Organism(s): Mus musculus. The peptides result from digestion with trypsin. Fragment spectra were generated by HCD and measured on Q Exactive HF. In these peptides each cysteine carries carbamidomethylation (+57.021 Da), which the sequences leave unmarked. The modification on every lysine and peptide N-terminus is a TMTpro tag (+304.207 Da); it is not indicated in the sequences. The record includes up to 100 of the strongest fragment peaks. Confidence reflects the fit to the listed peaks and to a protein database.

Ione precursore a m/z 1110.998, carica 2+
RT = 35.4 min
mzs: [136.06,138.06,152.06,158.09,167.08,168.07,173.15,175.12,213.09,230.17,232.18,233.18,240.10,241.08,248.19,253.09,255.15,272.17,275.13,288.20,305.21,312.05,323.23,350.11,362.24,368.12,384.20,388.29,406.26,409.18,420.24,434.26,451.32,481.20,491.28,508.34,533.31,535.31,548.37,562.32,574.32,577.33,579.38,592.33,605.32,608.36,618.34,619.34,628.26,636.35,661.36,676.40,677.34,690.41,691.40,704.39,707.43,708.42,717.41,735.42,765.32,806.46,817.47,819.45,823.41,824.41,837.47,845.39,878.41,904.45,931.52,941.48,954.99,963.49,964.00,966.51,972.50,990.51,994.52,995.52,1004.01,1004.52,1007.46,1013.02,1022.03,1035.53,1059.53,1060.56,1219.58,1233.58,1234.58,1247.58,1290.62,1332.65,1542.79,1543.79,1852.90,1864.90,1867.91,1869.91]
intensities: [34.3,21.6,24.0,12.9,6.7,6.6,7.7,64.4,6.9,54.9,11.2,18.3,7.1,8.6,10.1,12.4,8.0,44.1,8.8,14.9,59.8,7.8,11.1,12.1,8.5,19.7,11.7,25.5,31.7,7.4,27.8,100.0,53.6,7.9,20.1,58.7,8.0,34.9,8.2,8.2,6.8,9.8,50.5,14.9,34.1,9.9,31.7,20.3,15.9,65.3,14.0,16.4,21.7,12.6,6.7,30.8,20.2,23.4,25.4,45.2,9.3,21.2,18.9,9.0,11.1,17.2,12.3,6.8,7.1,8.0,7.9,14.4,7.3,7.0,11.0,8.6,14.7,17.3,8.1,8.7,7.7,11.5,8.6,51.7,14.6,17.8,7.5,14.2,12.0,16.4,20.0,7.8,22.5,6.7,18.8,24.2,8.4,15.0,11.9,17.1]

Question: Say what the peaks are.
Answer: 305.21 [intact tag], 406.26 [a1], 434.26 [b1], 451.32 [y1], 508.34 [y2], 535.31 [b2], 579.38 [y3], 608.36 [a3], 618.34 [b3-H2O], 636.35 [b3], 690.41 [y4-H2O], 691.40 [y4-NH3], 707.43 [a4], 708.42 [y4], 717.41 [b4-H2O], 735.42 [b4], 806.46 [b5], 819.45 [y5-H2O], 837.47 [y5], 845.39 [y13-H3PO4 2+], 966.51 [y6], 990.51 [b7-H3PO4], 1035.53 [y7-H3PO4]

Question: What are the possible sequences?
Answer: ETTVAS[+79.9663]DS[+79.9663]EEEAGK
Estimated probability: 99%
Runners-up: n/a

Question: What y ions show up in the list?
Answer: y1, y2, y3, y4, y5 and y6.

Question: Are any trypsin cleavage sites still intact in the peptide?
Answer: Zero missed sites.

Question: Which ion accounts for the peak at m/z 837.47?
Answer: m/z 837.47 is assigned as y5, that is, the last 5 residues (EEAGK), charge 1+.